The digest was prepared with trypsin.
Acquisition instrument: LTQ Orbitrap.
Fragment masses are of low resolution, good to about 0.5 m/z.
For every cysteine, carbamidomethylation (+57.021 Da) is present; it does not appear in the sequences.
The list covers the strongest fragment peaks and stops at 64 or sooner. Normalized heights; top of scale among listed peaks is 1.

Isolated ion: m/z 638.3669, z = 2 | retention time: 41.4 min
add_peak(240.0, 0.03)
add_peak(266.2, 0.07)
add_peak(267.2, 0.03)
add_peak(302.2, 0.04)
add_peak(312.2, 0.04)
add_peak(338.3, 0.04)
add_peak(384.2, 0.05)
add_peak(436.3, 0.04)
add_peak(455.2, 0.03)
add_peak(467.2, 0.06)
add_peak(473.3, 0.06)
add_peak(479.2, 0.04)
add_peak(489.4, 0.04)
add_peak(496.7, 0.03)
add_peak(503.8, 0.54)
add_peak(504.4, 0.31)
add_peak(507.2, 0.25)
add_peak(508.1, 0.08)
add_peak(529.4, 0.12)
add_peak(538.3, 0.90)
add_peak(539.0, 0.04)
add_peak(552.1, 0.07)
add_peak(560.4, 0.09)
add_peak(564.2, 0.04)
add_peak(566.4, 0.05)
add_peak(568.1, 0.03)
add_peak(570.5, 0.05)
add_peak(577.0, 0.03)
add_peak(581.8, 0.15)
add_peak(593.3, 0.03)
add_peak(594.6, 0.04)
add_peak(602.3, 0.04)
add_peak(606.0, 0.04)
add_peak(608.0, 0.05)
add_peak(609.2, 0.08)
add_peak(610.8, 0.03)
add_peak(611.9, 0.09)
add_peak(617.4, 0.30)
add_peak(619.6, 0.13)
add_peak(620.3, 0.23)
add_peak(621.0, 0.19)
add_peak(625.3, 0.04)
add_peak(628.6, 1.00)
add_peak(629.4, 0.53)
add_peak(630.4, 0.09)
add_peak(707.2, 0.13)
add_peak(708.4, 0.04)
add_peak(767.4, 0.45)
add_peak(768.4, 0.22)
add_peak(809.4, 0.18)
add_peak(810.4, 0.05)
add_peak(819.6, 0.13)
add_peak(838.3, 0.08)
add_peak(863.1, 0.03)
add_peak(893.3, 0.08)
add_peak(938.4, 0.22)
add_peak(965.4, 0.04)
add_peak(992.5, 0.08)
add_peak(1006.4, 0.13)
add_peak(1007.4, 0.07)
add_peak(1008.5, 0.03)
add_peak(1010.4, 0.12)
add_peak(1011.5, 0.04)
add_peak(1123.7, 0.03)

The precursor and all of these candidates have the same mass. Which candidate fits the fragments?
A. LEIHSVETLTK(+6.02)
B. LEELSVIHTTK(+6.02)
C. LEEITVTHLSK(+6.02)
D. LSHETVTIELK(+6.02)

D, LSHETVTIELK(+6.02). The counts of b and y ions that match are 3 for A, 2 for B, 3 for C and 14 for D.

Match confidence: high, 99%
Identified fragments: [(266.2, "y2"), (467.2, "b4"), (529.4, "y9-H2O++"), (538.3, "y9++"), (568.1, "b5"), (581.8, "y10++"), (609.2, "y5"), (809.4, "y7"), (810.4, "y7 M+1"), (938.4, "y8"), (992.5, "b9-H2O"), (1010.4, "b9"), (1011.5, "b9 M+1")]